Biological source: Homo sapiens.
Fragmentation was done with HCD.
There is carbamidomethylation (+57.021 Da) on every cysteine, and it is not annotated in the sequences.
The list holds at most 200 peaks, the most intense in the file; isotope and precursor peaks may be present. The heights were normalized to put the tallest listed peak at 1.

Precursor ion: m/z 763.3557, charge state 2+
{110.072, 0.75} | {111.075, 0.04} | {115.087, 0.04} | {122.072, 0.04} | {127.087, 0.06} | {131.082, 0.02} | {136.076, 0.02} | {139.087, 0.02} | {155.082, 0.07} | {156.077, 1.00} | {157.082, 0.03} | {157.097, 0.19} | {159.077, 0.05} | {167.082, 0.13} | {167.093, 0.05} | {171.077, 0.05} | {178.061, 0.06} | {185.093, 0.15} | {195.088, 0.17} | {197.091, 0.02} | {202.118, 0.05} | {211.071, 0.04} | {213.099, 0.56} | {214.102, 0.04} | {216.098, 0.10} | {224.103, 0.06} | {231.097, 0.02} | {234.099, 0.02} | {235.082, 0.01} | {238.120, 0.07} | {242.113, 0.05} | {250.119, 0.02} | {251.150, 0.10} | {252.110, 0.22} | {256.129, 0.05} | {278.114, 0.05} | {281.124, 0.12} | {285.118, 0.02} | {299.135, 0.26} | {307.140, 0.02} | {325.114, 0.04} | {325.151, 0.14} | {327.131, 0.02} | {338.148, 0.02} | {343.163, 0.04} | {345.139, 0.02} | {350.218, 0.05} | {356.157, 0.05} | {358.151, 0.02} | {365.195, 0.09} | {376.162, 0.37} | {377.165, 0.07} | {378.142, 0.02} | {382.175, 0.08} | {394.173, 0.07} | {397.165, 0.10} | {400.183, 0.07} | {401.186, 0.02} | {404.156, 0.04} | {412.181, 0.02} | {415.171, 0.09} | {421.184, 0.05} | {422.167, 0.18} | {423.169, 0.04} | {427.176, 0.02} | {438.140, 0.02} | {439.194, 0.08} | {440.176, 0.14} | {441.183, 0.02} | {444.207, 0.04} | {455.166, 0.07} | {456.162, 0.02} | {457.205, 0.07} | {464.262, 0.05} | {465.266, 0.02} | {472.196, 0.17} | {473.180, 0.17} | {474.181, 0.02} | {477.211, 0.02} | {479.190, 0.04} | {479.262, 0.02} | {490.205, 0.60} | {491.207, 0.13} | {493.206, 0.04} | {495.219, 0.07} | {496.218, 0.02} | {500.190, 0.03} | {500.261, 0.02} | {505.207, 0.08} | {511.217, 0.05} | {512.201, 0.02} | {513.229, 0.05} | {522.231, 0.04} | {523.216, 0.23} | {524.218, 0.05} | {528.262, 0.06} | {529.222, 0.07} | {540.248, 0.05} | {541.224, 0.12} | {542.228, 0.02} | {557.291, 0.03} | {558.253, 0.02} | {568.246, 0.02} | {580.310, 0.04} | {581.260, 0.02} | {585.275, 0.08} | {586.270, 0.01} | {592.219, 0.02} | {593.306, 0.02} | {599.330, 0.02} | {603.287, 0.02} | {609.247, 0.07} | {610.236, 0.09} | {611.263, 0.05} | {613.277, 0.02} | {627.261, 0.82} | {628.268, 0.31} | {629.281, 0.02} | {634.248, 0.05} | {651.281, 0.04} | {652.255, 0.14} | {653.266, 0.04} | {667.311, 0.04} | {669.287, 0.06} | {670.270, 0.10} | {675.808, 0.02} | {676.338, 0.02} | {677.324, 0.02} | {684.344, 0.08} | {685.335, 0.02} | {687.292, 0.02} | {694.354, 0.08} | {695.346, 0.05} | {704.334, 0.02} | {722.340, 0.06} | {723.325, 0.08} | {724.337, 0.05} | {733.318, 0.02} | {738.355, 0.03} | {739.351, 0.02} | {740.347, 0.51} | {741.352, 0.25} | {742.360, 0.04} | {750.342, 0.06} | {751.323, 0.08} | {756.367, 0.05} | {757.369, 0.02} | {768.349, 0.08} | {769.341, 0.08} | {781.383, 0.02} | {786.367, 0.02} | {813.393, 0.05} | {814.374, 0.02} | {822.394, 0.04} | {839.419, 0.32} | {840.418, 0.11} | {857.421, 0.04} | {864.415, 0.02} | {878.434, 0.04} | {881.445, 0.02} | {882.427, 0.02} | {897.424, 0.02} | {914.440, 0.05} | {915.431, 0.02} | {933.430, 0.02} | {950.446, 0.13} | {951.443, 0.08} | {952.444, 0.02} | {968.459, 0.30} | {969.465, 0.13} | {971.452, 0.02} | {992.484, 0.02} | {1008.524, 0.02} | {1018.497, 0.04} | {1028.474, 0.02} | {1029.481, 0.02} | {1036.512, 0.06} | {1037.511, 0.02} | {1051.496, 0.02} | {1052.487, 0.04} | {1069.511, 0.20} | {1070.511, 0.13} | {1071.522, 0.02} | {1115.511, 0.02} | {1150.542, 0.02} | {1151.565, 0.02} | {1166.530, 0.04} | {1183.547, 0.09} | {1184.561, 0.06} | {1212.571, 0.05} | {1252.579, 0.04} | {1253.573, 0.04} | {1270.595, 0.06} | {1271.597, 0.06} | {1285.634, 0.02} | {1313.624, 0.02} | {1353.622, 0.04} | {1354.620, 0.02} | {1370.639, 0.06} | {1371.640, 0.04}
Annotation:
y1 +H: 156.077
y2 +G: 213.099
y3 +Y: 376.162
y4 +N: 490.205
y5 +H: 627.261
y6 +I: 740.347
y7 +V: 839.419
y8 +E: 968.459
y9 +T: 1069.511
y10 +N: 1183.547
y11 +S: 1270.595
b2 +TG: 159.077
b3 +P: 256.129
b4 +S: 343.163
b5 +N: 457.205
b6 +T: 558.253
b7 +E: 687.292
b8 +V: 786.367
b10 +IH: 1036.512
b11 +N: 1150.542
b12 +Y: 1313.624
b13 +G: 1370.639
y2-H2O: 195.088
y3-H2O: 358.151
y4-H2O: 472.196
y4-NH3: 473.180
y5-NH3: 610.236
y6-NH3: 723.325
y7-NH3: 822.394
y8-H2O: 950.446
y9-H2O: 1051.496
y9-NH3: 1052.487
y10-NH3: 1166.530
y11-H2O: 1252.579
y12-NH3++: 675.808
b3-H2O: 238.120
b4-H2O: 325.151
b5-H2O: 439.194
b5-NH3: 440.176
b6-H2O: 540.248
b6-NH3: 541.224
b7-H2O: 669.287
b7-NH3: 670.270
b8-H2O: 768.349
b8-NH3: 769.341
b9-H2O: 881.445
b9-NH3: 882.427
b10-H2O: 1018.497
b13-NH3: 1353.622
a2: 131.082
internal GP-CO: 127.087
internal GP: 155.082
internal PS-CO: 157.097
internal PS-H2O: 167.082
internal PS: 185.093
internal NT: 216.098
internal GPS-H2O: 224.103
internal TE: 231.097
internal GPS: 242.113
internal NY-CO: 250.119
internal IH: 251.150
internal HN: 252.110
internal NY: 278.114
internal PSN-H2O: 281.124
internal PSN: 299.135
internal NTE-H2O: 327.131
internal NTE: 345.139
internal VIH: 350.218
internal GPSN: 356.157
internal IHN: 365.195
internal PSNT: 400.183
internal HNY: 415.171
internal NTEV: 444.207
internal VIHN: 464.262
internal EVIH: 479.262
imm(H): 110.072
imm(Y): 136.076
imm(H) 13C: 111.075
y1 13C: 157.082
y2 13C: 214.102
y3 13C: 377.165
internal PSNT 13C: 401.186
b5-NH3 13C: 441.183
internal VIHN 13C: 465.266
y4-NH3 13C: 474.181
y4 13C: 491.207
b6-NH3 13C: 542.228
y5 13C: 628.268
y6 13C: 741.352
y6 13C2: 742.360
y7 13C: 840.418
y8-H2O 13C: 951.443
y8-H2O 13C2: 952.444
y8 13C: 969.465
b10 13C: 1037.511
y9 13C: 1070.511
y9 13C2: 1071.522
y10 13C: 1184.561
y11-H2O 13C: 1253.573
y11 13C: 1271.597
b13-NH3 13C: 1354.620
b13 13C: 1371.640
Candidate peptides: {"TGPSNTEVIHNYGH": "high, 99%"}
Modified residues: none
Molecular formula: C65H96N20O23
Calculated monoisotopic mass: 1524.6957 Da
Cleavages seen: 12 of 13
Species: Homo sapiens
Neutral mass: 1524.697 Da